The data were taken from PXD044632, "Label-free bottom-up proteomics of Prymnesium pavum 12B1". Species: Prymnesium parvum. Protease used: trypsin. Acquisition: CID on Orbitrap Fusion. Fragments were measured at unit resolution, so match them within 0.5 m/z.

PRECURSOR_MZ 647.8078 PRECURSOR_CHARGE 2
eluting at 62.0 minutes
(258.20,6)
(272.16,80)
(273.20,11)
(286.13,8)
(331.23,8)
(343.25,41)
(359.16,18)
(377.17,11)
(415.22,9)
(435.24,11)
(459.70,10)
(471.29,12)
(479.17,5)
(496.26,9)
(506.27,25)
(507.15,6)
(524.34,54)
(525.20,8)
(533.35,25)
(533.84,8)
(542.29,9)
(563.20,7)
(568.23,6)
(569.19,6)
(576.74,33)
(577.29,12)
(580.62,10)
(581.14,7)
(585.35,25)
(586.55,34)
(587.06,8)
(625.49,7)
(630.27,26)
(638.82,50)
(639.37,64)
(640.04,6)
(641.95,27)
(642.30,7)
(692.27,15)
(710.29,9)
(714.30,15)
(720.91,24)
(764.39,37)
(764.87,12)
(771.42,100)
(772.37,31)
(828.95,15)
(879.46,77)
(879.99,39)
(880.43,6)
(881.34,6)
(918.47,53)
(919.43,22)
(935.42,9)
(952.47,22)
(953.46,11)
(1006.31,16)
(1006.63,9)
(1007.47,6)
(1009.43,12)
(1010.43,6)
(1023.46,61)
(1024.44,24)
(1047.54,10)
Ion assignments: 272.16: y2; 343.25: y3; 471.29: y4; 585.35: y5; 714.30: y6; 771.42: y7; 918.47: y8; 459.70: y8++; 533.35: y9++; 576.74: y10++; 377.17: b4; 524.34: b5; 710.29: b7; 952.47: b9; 1023.46: b10; 1047.54: y9-H2O; 359.16: b4-H2O; 506.27: b5-H2O; 563.20: b6-H2O; 692.27: b7-H2O; 935.42: b9-NH3; 496.26: a5; 638.82: precursor-H2O++; 507.15: b5-H2O iso1; 525.20: b5 iso1; 772.37: y7 iso1; 919.43: y8 iso1; 953.46: b9 iso1; 1024.44: b10 iso1
Possible sequences:
- AASFFGENQAPR (very strong)
Mods: none
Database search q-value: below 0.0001
Order not fixed by the main ion series: P11-R12